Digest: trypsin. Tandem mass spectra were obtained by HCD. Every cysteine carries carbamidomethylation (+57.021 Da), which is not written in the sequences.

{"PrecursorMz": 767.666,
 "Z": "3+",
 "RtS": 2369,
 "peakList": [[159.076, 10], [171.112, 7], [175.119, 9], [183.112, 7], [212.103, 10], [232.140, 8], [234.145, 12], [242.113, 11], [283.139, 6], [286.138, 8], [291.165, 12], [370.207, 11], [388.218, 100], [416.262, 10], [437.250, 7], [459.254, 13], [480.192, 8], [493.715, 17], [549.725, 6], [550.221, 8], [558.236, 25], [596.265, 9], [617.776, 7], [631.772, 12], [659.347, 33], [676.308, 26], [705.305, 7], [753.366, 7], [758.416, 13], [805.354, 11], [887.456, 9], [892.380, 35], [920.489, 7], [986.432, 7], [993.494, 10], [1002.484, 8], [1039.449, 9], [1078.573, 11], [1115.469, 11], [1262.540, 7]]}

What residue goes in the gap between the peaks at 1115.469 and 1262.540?
Gap 147.071: phenylalanine (F), residue mass 147.068.

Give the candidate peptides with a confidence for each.
- (carb)-INHCRFDEFFSEGCAPGSK, very high

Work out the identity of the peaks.
234.145 y2 | 291.165 y3 | 388.218 y4 | 459.254 y5 | 676.308 y7 | 805.354 y8 | 892.380 y9 | 1039.449 y10 | 986.432 b7 | 493.715 b7²⁺ | 1115.469 b8 | 558.236 b8²⁺ | 1262.540 b9 | 631.772 b9²⁺ | 705.305 b10²⁺ | 370.207 y4-H2O | 550.221 b4-H2O | 549.725 b8-NH3²⁺ | 242.113 int. PGS

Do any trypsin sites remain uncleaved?
1, after R5.

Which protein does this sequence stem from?
Serotransferrin (TF, P02787), residues 490 to 508.